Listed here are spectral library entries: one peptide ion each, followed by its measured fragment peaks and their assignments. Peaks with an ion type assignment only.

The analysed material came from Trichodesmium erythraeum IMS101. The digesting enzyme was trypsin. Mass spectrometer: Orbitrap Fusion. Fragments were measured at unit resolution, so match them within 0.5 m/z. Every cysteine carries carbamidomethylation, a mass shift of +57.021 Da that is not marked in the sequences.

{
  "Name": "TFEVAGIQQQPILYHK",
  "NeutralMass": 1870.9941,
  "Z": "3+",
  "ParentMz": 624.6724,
  "mzs": [136.10, 147.10, 221.17, 249.09, 266.15, 284.18, 378.17, 447.22, 449.18, 560.25, 587.25, 605.27, 673.31, 752.39, 770.36, 771.37, 863.46, 880.44, 881.43, 882.43, 1026.47, 1137.54, 1138.52, 1154.59],
  "intensities": [13, 8, 100, 32, 15, 32, 18, 19, 7, 32, 9, 7, 7, 9, 80, 40, 10, 11, 21, 9, 9, 16, 12, 10],
  "ann": ["Imm-Y", "y1", "a2", "b2", "y2-H2O", "y2", "b3", "y3", "a4", "y4", "b6-H2O", "b6", "y5", "y6-H2O", "y6", "y6 isotope", "b15++", "y7-H2O", "y7-NH3", "y7-NH3 isotope", "y8", "y9-NH3", "y9-NH3 isotope", "y9"]
}
Estimated probability: 0.99

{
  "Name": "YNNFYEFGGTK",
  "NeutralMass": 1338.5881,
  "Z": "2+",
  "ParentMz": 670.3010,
  "mzs": [147.14, 250.14, 261.10, 278.08, 305.18, 362.15, 363.19, 375.14, 392.18, 509.24, 510.21, 620.29, 638.31, 639.33, 801.32, 802.32, 948.43, 949.40, 1062.43, 1063.44],
  "intensities": [30, 18, 30, 76, 25, 60, 18, 16, 18, 94, 23, 40, 73, 24, 100, 46, 39, 21, 38, 25],
  "ann": ["y1", "a2", "b2-NH3", "b2", "y3", "y4", "y4 isotope", "b3-NH3", "b3", "y5", "y5 isotope", "y6-H2O", "y6", "y6 isotope", "y7", "y7 isotope", "y8", "y8 isotope", "y9", "y9 isotope"]
}
Estimated probability: 0.99

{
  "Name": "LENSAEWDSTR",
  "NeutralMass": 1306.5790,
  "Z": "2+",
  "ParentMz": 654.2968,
  "mzs": [175.09, 215.07, 243.16, 276.17, 357.11, 363.16, 426.12, 432.81, 461.17, 478.22, 646.28, 647.27, 664.25, 775.25, 793.34, 794.28, 847.23, 864.36, 865.42, 933.44, 951.35, 952.35, 1047.36, 1048.36, 1049.38, 1065.41, 1066.42, 1176.43, 1177.49, 1194.46, 1195.52],
  "intensities": [13, 60, 33, 5, 20, 49, 6, 4, 5, 24, 6, 8, 69, 16, 90, 23, 6, 59, 22, 7, 36, 21, 9, 19, 9, 100, 41, 4, 11, 15, 10],
  "ann": ["y1", "a2", "b2", "y2", "b3", "y3", "b4-H2O", "y7++", "y4-NH3", "y4", "y5-H2O", "y5-NH3", "y5", "y6-H2O", "y6", "y6 isotope", "y7-NH3", "y7", "y7 isotope", "y8-H2O", "y8", "y8 isotope", "y9-H2O", "y9-NH3", "y9-NH3 isotope", "y9", "y9 isotope", "y10-H2O", "y10-NH3", "y10", "y10 isotope"]
}
Estimated probability: 0.99